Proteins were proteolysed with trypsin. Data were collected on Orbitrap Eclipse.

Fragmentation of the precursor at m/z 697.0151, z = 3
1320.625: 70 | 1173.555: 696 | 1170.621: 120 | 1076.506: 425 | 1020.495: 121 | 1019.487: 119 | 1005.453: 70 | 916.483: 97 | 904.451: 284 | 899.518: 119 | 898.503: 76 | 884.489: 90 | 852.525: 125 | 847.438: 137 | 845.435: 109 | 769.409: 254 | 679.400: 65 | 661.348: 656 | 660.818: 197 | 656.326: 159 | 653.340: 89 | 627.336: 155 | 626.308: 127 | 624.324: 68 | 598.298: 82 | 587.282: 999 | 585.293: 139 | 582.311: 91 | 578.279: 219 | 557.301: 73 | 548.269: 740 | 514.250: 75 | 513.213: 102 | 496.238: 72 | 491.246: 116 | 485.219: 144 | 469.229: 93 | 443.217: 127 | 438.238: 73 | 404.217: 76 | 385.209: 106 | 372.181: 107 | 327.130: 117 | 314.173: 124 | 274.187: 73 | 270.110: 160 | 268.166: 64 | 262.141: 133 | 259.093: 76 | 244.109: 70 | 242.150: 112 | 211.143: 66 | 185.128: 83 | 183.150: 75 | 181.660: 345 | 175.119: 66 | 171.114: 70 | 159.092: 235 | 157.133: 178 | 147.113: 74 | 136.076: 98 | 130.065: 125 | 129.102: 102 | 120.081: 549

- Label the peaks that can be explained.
  120.081 imm. F; 129.102 y1-H2O; 147.113 y1; 157.133 a2; 159.092 imm. W; 171.114 internal-LG; 185.128 b2; 244.109 internal-GW; 259.093 internal-EE; 262.141 y2; 270.110 internal-PGD; 314.173 b3; 327.130 internal-PGDG; 372.181 internal-LEE; 385.209 internal-ELAA; 404.217 y4; 443.217 b4; 491.246 y5; 513.213 internal-PGDGW; 548.269 y6; 578.279 y12-H2O++; 587.282 y12++; 627.336 b6; 660.818 y13++; 661.348 y7; 769.409 b8; 847.438 y8; 904.451 y9; 916.483 b9; 1019.487 y10; 1020.495 y10 M+1; 1076.506 y11; 1173.555 y12; 1320.625 y13

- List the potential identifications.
  ALEELAAAFPGDGWLGSAADK
Chance of being right: 0.98